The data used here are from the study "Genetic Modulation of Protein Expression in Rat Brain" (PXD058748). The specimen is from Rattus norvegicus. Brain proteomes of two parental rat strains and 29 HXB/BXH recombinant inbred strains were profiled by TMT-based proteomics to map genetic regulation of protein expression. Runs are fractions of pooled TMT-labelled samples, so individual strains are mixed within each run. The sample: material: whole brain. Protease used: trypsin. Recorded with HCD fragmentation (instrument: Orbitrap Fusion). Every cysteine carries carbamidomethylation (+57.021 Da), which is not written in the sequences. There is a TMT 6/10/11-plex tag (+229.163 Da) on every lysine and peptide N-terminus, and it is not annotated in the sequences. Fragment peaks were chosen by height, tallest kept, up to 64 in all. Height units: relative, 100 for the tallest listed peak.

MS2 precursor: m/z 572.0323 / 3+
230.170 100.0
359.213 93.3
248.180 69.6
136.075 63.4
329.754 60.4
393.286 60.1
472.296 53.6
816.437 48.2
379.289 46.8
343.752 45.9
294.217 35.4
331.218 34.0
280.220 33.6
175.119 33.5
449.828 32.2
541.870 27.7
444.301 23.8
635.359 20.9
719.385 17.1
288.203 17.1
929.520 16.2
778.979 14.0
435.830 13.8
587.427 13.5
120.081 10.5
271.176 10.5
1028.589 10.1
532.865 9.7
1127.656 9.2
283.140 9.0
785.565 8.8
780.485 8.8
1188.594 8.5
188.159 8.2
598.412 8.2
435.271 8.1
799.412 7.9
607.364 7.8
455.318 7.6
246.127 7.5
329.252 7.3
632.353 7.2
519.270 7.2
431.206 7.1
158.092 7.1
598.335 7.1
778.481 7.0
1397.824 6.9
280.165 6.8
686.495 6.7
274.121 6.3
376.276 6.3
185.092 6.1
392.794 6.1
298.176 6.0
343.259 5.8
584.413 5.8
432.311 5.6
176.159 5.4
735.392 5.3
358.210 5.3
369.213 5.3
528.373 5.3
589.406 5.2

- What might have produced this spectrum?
    KVVLPSLACLR (very strong, 99%)

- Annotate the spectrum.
  158.092 (y1-NH3); 175.119 (y1); 230.170 (cleaved tag); 271.176 (y2-NH3); 280.165 (internal-LPS-H2O); 288.203 (y2); 294.217 (b1++); 298.176 (internal-LPS); 343.752 (b2++); 369.213 (internal-PSLA); 393.286 (b3++); 431.206 (y3-NH3); 449.828 (b4++); 519.270 (y4); 532.865 (b6-H2O++); 541.870 (b6++); 587.427 (b1); 589.406 (b7-H2O++); 598.412 (b7++); 632.353 (y5); 686.495 (b2); 719.385 (y6); 785.565 (b3); 799.412 (y7-NH3); 816.437 (y7); 929.520 (y8); 1028.589 (y9); 1127.656 (y10)